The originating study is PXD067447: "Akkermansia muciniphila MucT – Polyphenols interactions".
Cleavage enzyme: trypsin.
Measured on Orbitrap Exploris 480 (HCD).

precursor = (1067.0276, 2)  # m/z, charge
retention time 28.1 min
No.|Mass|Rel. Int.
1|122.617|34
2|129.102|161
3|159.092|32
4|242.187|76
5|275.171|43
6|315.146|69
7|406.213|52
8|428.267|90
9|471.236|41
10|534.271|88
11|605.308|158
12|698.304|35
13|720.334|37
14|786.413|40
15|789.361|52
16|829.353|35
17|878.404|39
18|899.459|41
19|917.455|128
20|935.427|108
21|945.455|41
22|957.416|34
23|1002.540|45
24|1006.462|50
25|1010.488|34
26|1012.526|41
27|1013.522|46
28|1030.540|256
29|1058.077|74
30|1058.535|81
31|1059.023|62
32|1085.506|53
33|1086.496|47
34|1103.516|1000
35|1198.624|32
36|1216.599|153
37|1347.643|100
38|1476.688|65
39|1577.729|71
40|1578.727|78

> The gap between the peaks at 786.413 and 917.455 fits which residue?
Peak-to-peak difference 131.042; matches methionine (M), residue mass 131.040.

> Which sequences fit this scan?
IKWQTEMLPAGGTDAGAMQK, probability 0.99

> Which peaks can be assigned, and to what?
275.171,y2
406.213,y3
534.271,y5
605.308,y6
720.334,y7
878.404,y9
935.427,y10
1006.462,y11
1103.516,y12
1216.599,y13
1347.643,y14
1476.688,y15
1577.729,y16
789.361,y16(2+)
1010.488,y19(2+)
242.187,b2
428.267,b3
786.413,b6
917.455,b7
1030.540,b8
1198.624,b10
129.102,y1-18
1085.506,y12-18
1086.496,y12-17
1012.526,b8-18
1013.522,b8-17
1002.540,a8
315.146,int. WQ
159.092,imm. W
1578.727,y16 iso1

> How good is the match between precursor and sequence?
The deviation from the calculated m/z of 1067.0270 is +0.6 ppm.